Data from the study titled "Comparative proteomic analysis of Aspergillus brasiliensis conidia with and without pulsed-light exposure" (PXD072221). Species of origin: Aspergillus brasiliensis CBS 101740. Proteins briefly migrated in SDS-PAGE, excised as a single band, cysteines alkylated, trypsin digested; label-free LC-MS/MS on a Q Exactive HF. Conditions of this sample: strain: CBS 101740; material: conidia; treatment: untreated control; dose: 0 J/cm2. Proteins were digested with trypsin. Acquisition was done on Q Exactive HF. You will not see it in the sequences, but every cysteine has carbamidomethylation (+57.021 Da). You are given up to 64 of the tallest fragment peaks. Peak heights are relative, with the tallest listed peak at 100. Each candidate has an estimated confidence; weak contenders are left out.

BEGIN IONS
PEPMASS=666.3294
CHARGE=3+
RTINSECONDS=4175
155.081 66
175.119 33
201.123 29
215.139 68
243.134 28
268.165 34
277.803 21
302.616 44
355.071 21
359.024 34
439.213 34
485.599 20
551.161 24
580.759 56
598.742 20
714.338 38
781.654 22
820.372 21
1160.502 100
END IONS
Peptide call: EIVDIPGLPESGEYHWR
Match confidence: 0.90
Other possibilities: nothing close
Formula: C91H133N23O28 | Mass error: -1.3 ppm | Intensity explained: 64% | Organism: Aspergillus brasiliensis
What each peak is: 155.081 internal PG; 175.119 y1+; 215.139 a2+; 243.134 b2+; 268.165 internal IPG; 439.213 b4-H2O+; 580.759 y9++; 714.338 y12++; 1160.502 y9+